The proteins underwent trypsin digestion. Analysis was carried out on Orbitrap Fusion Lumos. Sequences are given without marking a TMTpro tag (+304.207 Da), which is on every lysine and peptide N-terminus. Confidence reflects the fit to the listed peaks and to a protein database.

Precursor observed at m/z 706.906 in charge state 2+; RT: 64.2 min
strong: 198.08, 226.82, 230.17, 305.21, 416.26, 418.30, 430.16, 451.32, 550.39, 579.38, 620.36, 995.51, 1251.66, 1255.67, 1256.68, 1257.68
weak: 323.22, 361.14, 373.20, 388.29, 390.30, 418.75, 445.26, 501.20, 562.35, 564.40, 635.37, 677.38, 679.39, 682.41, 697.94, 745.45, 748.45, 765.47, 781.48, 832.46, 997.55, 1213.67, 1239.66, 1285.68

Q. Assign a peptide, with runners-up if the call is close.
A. LYTVTDQIR (secure, 99%)

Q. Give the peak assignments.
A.
| m/z | ion |
|---|---|
| 416.26 | y3 |
| 832.46 | y7 |
| 995.51 | y8 |
| 418.30 | b1 |
| 682.41 | b3 |
| 781.48 | b4 |
| 997.55 | b6 |
| 390.30 | a1 |
| 305.21 | intact tag |

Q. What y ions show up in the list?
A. y3, y7 and y8.

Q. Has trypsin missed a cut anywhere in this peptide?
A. No.

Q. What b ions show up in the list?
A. b1, b3, b4 and b6.